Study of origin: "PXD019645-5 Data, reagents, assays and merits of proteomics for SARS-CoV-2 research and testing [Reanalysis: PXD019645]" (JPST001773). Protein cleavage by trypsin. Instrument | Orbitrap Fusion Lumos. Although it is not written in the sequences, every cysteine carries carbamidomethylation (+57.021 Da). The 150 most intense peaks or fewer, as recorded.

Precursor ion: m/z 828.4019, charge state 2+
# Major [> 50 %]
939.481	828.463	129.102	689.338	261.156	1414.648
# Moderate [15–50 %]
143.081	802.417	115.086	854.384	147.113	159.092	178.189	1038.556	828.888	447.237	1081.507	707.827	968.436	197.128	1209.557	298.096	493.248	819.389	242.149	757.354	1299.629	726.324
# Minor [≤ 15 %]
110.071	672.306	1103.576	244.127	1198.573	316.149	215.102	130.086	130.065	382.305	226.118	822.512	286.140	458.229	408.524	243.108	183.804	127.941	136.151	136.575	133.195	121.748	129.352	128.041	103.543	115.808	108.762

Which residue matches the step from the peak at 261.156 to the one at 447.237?
That is a gap of 186.081, so it matches tryptophan (W) (residue mass 186.079).

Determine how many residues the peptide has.
Its length is 14 residues.

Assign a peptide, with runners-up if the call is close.
AAVDTCVHLNQWNK
Assignment confidence: 99%
Alternative assignments: none found

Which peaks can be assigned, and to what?
H immonium = 110.071, a2 = 115.086, y1-H2O = 129.102, y1-NH3 = 130.086, b2 = 143.081, y1 = 147.113, W immonium = 159.092, internal VD = 215.102, b3 = 242.149, internal NQ = 243.108, y2-NH3 = 244.127, y2 = 261.156, internal AVD = 286.140, internal VDT = 316.149, y3 = 447.237, b5 = 458.229, internal HLNQ = 493.248, y5-NH3 = 672.306, y5 = 689.338, y11++ = 707.827, y12++ = 757.354, y6 = 802.417, precursor-H2O++ = 819.389, b8 = 854.384, y7 = 939.481, y8 = 1038.556, b10 = 1081.507, y9 = 1198.573, b11 = 1209.557, y10 = 1299.629, y11 = 1414.648

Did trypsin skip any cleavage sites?
Zero.

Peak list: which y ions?
y1, y2, y3, y5, y6, y7, y8, y9, y10, y11 and y12.

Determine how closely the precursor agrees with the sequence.
Since the calculated m/z is 828.4016, the error works out to +0.4 ppm.

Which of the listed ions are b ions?
b2, b3, b5, b8, b10 and b11.